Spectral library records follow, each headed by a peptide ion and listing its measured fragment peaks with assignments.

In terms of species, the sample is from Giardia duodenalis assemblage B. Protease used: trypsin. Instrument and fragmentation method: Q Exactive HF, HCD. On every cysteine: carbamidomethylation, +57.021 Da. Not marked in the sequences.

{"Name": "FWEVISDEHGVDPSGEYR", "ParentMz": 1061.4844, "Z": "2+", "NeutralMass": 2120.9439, "mz_array": [175.087, 175.119, 201.123, 246.126, 249.098, 258.053, 267.108, 275.080, 290.079, 302.313, 302.354, 306.160, 327.074, 334.154, 338.181, 344.101, 345.224, 396.151, 415.194, 435.109, 457.185, 463.196, 534.269, 562.267, 675.348, 708.330, 715.373, 724.299, 740.281, 780.841, 823.351, 830.378, 843.461, 894.898, 922.417, 979.449, 987.931, 998.422, 1006.531, 1007.518, 1012.482, 1052.465, 1081.468, 1115.502, 1116.501, 1143.495, 1178.579, 1179.560, 1200.517, 1231.852, 1232.171, 1245.540, 1265.514, 1299.574, 1341.620, 1360.567, 1414.624, 1447.610, 1466.641, 1560.690, 1561.667, 1597.700, 1659.713, 1788.773], "intensity_array": [73, 129, 35, 42, 39, 33, 53, 176, 34, 43, 36, 93, 34, 230, 125, 115, 236, 30, 47, 137, 43, 310, 55, 144, 30, 999, 380, 58, 46, 61, 103, 61, 50, 46, 39, 182, 45, 31, 97, 61, 61, 66, 29, 68, 153, 46, 97, 49, 41, 35, 34, 103, 32, 61, 52, 78, 245, 286, 30, 131, 56, 29, 32, 31], "assignment": ["", "y1", "int. IS", "", "int. EH-H2O", "", "int. EH", "", "", "", "", "a2", "", "b2", "y2", "", "", "", "int. WEV", "", "", "b3", "a4", "b4", "b5", "y6", "", "y13 2+", "", "y14 2+", "y7", "y15 2+", "", "y16 2+", "y8", "y9", "y17 2+", "", "", "", "", "parent-H2O 2+", "", "a9", "y10", "b9", "", "", "b10", "", "", "y11", "", "b11", "", "y12", "b12", "y13", "", "y14", "", "", "", "y16"]}
Posterior probability: 0.99

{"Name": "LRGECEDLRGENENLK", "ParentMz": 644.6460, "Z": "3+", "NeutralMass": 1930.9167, "mz_array": [136.076, 147.113, 175.119, 197.128, 215.140, 216.098, 226.082, 227.067, 240.098, 244.093, 253.166, 260.197, 261.156, 271.140, 288.203, 302.345, 341.108, 343.208, 358.136, 374.240, 395.155, 412.183, 440.179, 456.257, 505.257, 528.277, 536.791, 546.269, 546.358, 554.218, 565.272, 591.311, 602.304, 627.326, 635.286, 635.820, 636.332, 638.640, 638.973, 658.307, 699.330, 715.327, 716.349, 720.356, 765.852, 779.850, 788.365, 813.383, 814.367, 822.871, 828.355, 831.378, 836.872, 860.356, 879.416, 893.414, 898.478, 901.408, 902.435, 930.437, 945.408, 1032.534, 1044.493, 1045.470], "intensity_array": [57, 386, 204, 87, 45, 54, 63, 58, 63, 96, 60, 122, 56, 61, 141, 101, 150, 94, 76, 64, 59, 134, 76, 62, 45, 75, 999, 61, 48, 66, 60, 73, 422, 99, 231, 228, 204, 51, 146, 66, 51, 143, 262, 62, 101, 305, 73, 120, 81, 75, 59, 323, 625, 815, 300, 176, 45, 63, 94, 56, 65, 48, 103, 64], "assignment": ["", "y1", "", "", "", "int. EN-CO", "int. EN-H2O", "", "", "int. EN", "b2-NH3", "y2", "", "", "", "", "", "", "int. NEN", "y3", "", "", "", "b4", "", "y9-NH3 2+", "y9 2+", "", "", "", "b9 2+", "", "", "", "", "", "", "parent-H2O 3+", "parent-NH3 3+", "b11 2+", "", "b12 2+", "", "", "", "b13 2+", "", "", "", "y14-H2O 2+", "b14-NH3 2+", "", "b14 2+", "b7", "", "b15 2+", "", "y15-NH3 2+", "", "", "", "", "", ""]}
Posterior probability: 0.99

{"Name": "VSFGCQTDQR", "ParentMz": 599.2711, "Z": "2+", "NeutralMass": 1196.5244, "mz_array": [84.045, 84.081, 86.097, 101.072, 102.055, 110.072, 120.081, 126.055, 129.102, 130.087, 133.043, 136.076, 138.055, 147.112, 157.134, 159.077, 159.113, 173.128, 175.119, 182.092, 183.149, 187.107, 201.123, 204.087, 207.112, 213.087, 216.529, 218.059, 226.119, 235.106, 255.145, 272.172, 292.101, 302.344, 303.177, 310.114, 316.165, 365.129, 395.661, 404.173, 418.206, 433.652, 457.182, 469.166, 484.323, 506.218, 512.733, 519.253, 528.219, 534.715, 541.244, 549.733, 571.258, 581.249, 581.745, 589.765, 590.256, 647.310, 740.337, 807.339, 864.362, 887.399, 1011.430, 1098.462], "intensity_array": [176, 279, 329, 120, 95, 436, 999, 336, 360, 56, 196, 146, 128, 148, 60, 70, 233, 179, 280, 64, 67, 258, 86, 199, 279, 62, 196, 83, 58, 113, 78, 63, 56, 57, 672, 287, 71, 69, 60, 98, 103, 62, 134, 56, 121, 103, 68, 180, 195, 81, 106, 63, 68, 56, 73, 100, 202, 269, 115, 218, 650, 158, 224, 152], "assignment": ["imm Q-NH3", "", "", "imm Q", "", "", "imm F", "", "", "", "imm C(cam)", "", "", "", "", "", "a2", "", "y1", "", "", "b2", "", "", "int. SF-CO", "", "", "int. GC", "", "int. SF", "", "", "", "", "y2", "", "b3-H2O", "int. FGC", "y6-NH3 2+", "y6 2+", "y3", "", "", "", "", "y8 2+", "", "y4", "", "", "", "y9 2+", "", "", "", "", "", "y5", "", "y6", "y7", "", "y8", "y9"]}
Posterior probability: 0.99